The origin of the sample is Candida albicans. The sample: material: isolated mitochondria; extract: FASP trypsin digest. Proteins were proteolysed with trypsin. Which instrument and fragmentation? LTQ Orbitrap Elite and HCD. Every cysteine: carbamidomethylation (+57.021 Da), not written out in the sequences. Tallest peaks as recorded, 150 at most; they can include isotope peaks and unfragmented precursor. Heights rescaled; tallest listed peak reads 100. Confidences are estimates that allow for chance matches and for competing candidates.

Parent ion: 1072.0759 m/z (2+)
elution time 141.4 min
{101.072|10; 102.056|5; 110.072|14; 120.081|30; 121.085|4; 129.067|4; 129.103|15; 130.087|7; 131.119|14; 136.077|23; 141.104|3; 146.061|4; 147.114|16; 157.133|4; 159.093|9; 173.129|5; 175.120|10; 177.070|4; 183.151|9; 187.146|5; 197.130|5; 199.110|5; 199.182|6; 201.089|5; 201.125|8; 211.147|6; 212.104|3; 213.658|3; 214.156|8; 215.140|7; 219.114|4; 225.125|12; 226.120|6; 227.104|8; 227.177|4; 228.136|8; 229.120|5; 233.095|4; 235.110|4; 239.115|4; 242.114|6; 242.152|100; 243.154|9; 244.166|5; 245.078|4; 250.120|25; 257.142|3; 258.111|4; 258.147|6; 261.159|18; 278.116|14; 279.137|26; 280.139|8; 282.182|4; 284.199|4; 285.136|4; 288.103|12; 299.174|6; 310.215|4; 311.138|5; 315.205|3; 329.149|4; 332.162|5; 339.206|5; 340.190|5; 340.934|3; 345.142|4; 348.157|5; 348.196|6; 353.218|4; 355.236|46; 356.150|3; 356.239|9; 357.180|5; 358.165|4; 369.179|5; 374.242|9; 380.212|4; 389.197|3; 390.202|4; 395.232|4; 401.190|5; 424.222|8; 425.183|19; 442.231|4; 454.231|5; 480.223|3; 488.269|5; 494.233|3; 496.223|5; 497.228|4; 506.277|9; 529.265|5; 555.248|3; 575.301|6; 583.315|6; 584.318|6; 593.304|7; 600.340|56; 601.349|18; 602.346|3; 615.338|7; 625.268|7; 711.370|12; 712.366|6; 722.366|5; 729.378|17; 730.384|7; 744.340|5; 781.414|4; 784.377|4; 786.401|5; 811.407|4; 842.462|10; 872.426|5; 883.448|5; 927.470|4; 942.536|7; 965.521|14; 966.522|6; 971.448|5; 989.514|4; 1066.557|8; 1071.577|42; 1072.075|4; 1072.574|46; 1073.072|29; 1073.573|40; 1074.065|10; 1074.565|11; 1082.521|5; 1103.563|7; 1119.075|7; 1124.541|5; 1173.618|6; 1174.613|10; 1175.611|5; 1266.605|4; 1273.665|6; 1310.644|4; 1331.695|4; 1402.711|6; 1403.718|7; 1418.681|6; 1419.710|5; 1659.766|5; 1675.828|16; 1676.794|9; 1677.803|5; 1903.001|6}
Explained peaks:
y1	147.114
y2	261.159
y3	374.242
y5	600.340
y6	729.378
y7	842.462
y11	1331.695
y15	1675.828
b2	242.152
b3	355.236
y1-18	129.103
y1-17	130.087
y5-17	583.315
y6-18	711.370
b2-17	225.125
a2	214.156
precursor^2+	1072.075
internal-IGS	258.147
internal-LIG	284.199
internal-IEP	340.190
internal-GSEA	345.142
internal-EPE	356.150
internal-ELN	357.180
internal-FIE	390.202
internal-PELN	454.231
imm(Q)	101.072
imm(E)	102.056
imm(F)	120.081
imm(F) 13C	121.085
b2 13C	243.154
b3 13C	356.239
y5 13C	601.349
y6 13C	730.384
Plausible peptides: {"LQLIGSEADLNFIEPELNK": "near certain, 99%"}
Calculated monoisotopic mass: 2142.1208 Da; Error: +7.6 ppm; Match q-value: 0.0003; Protein match: Uncharacterized protein (CAALFM_C502590CA, A0A1D8PNG7); Residues: 255-273; Neutral mass: 2142.137 Da; Stretches of unproven order: L1-Q2, G5-A8, D9-F12, P15-E16